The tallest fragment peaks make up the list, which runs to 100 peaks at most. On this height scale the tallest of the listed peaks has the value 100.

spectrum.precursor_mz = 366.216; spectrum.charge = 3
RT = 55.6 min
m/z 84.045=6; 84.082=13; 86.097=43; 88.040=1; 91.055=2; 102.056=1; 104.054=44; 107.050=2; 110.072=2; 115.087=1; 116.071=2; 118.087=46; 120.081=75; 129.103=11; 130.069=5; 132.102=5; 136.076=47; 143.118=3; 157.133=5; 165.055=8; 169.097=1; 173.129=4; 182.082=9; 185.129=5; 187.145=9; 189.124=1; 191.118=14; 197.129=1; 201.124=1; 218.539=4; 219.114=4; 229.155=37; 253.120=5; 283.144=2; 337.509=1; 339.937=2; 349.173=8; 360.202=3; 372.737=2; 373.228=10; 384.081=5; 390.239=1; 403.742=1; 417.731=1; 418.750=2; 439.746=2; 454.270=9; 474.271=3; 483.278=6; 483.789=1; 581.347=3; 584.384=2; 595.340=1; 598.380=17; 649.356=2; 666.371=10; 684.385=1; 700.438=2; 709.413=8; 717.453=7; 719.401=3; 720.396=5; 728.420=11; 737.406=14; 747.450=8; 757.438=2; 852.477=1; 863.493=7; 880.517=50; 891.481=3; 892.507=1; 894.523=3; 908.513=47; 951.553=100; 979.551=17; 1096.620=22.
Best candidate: TLRARFYAV, 95%
PTMs: none
Bonds covered: 4 of 8
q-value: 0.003
Order taken from the database: T1-R5
Peaks accounted for: 86.097 Imm-L/I, 118.087 y1, 120.081 Imm-F, 136.076 Imm-Y, 187.145 a2, 189.124 y2, 197.129 b2-H2O, 373.228 b6^2+, 598.380 b5, 728.420 b6-NH3, 880.517 a7, 891.481 b7-NH3, 908.513 b7, 951.553 a8, 979.551 b8

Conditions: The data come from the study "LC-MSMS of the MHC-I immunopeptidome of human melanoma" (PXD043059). Sampled organism(s): Homo sapiens. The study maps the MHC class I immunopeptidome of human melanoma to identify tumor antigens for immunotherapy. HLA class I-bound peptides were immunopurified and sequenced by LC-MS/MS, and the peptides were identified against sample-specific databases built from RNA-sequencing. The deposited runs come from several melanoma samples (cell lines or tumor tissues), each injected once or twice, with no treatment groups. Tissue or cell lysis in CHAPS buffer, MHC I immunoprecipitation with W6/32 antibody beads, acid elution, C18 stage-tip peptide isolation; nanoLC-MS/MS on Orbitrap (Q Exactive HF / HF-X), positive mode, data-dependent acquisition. Recorded for this sample: extract: MHC class I immunoprecipitated peptides. Digestion: none; peptides measured without protease treatment.